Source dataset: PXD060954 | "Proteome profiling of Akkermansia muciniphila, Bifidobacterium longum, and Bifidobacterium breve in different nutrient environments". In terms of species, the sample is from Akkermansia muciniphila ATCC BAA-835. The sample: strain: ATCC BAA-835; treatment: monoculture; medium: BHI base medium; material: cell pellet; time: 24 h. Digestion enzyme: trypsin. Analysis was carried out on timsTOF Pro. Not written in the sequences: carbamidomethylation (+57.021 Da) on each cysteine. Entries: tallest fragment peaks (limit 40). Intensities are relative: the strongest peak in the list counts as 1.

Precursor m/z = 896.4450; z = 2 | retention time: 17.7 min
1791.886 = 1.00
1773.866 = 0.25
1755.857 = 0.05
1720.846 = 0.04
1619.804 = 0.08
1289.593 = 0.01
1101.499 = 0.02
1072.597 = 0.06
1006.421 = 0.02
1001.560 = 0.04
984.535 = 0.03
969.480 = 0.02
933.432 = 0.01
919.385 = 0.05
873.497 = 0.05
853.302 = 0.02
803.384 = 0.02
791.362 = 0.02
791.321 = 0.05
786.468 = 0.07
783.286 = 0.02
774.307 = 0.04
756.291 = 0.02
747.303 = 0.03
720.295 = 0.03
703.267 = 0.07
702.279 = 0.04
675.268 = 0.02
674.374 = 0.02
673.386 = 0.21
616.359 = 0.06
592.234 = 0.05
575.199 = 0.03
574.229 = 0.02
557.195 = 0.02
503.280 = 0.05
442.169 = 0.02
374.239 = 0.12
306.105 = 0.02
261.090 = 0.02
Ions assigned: y4+ 374.239; y5+ 503.280; y6+ 616.359; y7+ 673.386; y8+ 786.468; y9+ 873.497; y10+ 1001.560; y11+ 1072.597; y15+ 1619.804; y16+ 1720.846; b5+ 592.234; b6+ 720.295; b7+ 791.321; b8+ 919.385; b9+ 1006.421; b12+ 1289.593; y10-NH3+ 984.535; b5-H2O+ 574.229; b5-NH3+ 575.199; b6-H2O+ 702.279; b6-NH3+ 703.267; b7-NH3+ 774.307; b10-H2O+ 1101.499; precursor+ 1791.886; int SW(diox) 306.105
Peptide candidates:
#1 ATSW(diox)NQAQSLGLEGLGK - 85%
Precursor error: -2.5 ppm
Matched intensity: 81%
Cleavages seen: 11 of 16
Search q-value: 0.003
Species: Akkermansia muciniphila
Order not fixed by the main ion series: S3-N5, G14-K17